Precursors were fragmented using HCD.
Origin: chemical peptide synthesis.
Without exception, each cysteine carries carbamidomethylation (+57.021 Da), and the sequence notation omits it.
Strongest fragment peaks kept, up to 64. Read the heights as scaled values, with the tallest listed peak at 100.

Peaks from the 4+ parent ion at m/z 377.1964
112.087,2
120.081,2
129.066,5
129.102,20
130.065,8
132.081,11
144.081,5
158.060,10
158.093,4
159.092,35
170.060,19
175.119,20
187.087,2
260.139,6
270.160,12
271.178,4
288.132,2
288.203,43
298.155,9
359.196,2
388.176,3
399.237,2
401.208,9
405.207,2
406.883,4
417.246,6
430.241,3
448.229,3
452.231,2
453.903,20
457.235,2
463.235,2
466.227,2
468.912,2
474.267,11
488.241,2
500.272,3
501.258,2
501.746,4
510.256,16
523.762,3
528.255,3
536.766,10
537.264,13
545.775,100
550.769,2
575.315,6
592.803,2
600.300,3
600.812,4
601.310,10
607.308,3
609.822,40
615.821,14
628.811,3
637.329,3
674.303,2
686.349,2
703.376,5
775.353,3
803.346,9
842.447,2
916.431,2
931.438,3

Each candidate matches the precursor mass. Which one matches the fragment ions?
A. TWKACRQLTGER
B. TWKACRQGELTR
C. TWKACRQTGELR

(C)
The b and y ion matches total 12 for A, 12 for B and 14 for C.

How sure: confident
Peak annotations:
y1	175.119
y2	288.203
y3	417.246
y4	474.267
y5	575.315
y6	703.376
y7²⁺	430.241
y8²⁺	510.256
y9²⁺	545.775
y10²⁺	609.822
y10³⁺	406.883
y11³⁺	468.912
b2	288.132
b7²⁺	466.227
y1-NH3	158.093
y2-NH3	271.178
y3-H2O	399.237
y4-NH3	457.235
y6-NH3	686.349
y7-NH3	842.447
y8-NH3²⁺	501.746
y9-H2O²⁺	536.766
y9-NH3²⁺	537.264
y10-H2O²⁺	600.812
y10-NH3²⁺	601.310
a2	260.139
int(ACR)	388.176
imm R-NH3	112.087
imm W	159.092